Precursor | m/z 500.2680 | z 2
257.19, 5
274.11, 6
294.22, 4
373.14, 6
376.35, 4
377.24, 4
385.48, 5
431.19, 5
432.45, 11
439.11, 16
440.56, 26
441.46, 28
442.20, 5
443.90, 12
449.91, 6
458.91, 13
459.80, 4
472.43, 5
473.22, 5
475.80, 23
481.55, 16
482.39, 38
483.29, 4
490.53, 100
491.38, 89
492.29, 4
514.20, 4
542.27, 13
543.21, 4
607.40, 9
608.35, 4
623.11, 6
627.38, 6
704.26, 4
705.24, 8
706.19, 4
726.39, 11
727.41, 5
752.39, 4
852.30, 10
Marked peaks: [(514.20, "y4"), (627.38, "y5 +L"), (726.39, "y6 +V"), (443.90, "y7++ +C[Carbamidomethyl]"), (274.11, "b2 +LC[Carbamidomethyl]"), (373.14, "b3 +V"), (752.39, "b6 +LHE"), (727.41, "y6 isotope")]
Best candidate: LC[Carbamidomethyl]VLHEKT
How sure: firm
Modified residues: carbamidomethylation on C2
Formula: C43H74N12O13S
Calculated mass: 998.5219 Da
Intensity explained: 10%
Specificity: one end was not made by the enzyme
Stretches of unproven order: H5-E6, K7-T8

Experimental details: Species: Staphylococcus aureus. Conditions of this sample: genotype: wild type; treatment: albumin bait; extract: albumin pull-down. Enzyme used for proteolysis: trypsin. The spectra come from LTQ Orbitrap Elite, and fragmentation was by CID. MS2 resolution: low (0.5 m/z tolerance).